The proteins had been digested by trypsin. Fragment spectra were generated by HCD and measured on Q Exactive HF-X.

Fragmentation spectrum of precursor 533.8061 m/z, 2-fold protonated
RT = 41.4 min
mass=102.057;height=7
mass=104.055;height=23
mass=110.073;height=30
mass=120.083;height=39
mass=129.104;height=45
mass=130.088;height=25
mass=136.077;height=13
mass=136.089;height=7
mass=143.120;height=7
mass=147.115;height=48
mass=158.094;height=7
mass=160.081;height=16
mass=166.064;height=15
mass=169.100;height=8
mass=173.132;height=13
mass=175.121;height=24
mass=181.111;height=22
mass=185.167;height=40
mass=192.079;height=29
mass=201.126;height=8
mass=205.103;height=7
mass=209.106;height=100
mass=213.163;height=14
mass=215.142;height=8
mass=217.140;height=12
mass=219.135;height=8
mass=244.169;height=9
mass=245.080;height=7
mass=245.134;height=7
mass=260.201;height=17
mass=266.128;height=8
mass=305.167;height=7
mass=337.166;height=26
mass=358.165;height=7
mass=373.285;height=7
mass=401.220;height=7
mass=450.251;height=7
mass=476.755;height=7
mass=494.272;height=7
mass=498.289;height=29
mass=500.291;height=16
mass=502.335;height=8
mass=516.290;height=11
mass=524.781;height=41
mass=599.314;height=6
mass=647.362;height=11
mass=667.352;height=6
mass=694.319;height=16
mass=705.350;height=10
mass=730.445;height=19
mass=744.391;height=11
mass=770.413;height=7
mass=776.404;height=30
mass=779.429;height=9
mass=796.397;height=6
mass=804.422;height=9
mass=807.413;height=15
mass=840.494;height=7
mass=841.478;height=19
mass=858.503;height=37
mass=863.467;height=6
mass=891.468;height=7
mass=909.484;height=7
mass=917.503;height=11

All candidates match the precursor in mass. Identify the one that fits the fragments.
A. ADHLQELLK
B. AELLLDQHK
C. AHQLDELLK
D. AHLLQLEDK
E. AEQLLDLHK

AHQLDELLK (C). Number of matched b and y ions: 6 for A, 2 for B, 11 for C, 4 for D and 2 for E.

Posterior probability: 0.99
Assigned peaks:
102.057	E immonium
110.073	H immonium
129.104	y1-18
130.088	y1-17
147.115	y1
181.111	a2
209.106	b2
245.080	int DE
260.201	y2
266.128	int HQ
337.166	b3
358.165	int LDE
373.285	y3
450.251	b4
498.289	y8^2
502.335	y4
694.319	b6
730.445	y6
807.413	b7
840.494	y7-18
841.478	y7-17
858.503	y7